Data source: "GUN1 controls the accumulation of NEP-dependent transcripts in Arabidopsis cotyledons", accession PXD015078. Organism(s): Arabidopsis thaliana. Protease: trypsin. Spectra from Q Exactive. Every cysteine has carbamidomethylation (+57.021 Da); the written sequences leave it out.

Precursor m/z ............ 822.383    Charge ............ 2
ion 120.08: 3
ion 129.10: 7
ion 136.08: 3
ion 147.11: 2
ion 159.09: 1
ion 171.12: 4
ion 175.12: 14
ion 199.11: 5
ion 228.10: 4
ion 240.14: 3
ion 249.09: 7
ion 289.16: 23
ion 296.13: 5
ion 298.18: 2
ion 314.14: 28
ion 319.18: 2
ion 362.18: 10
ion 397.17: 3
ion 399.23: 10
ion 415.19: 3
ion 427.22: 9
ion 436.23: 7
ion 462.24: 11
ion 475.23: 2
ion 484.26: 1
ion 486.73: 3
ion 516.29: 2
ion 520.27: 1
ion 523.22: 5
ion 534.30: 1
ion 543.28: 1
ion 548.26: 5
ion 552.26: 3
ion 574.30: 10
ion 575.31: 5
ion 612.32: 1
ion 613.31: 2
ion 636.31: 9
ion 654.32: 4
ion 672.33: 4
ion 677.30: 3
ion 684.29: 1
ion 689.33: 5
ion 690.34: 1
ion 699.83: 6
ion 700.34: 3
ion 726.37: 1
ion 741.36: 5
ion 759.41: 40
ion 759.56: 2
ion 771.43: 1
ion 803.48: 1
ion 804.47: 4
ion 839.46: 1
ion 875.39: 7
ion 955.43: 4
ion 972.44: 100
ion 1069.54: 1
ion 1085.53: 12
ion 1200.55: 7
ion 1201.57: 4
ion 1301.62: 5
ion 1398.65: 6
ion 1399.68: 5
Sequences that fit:
- GSTPTDLPGEDVADNR (prob. 99%)
Matched intensity: 61% | Cleavages seen: 11 of 15 | Order not fixed by the main ion series: G1-T3, G9-E10, A13-D14
Labelled peaks:
mz,ion
171.12,int(VA)
175.12,y1
199.11,int(TP)
228.10,b3-H2O
289.16,y2
296.13,int(PTD-H2O)
314.14,int(PTD)
415.19,int(TPTD)
427.22,int(PTDL)
475.23,y4
486.73,y9²⁺
543.28,y10²⁺
574.30,y5
654.32,b7-H2O
672.33,b7
689.33,y6
699.83,y13²⁺
741.36,y14-H2O²⁺
875.39,y8
972.44,y9
1085.53,y10
1200.55,y11
1301.62,y12
1398.65,y13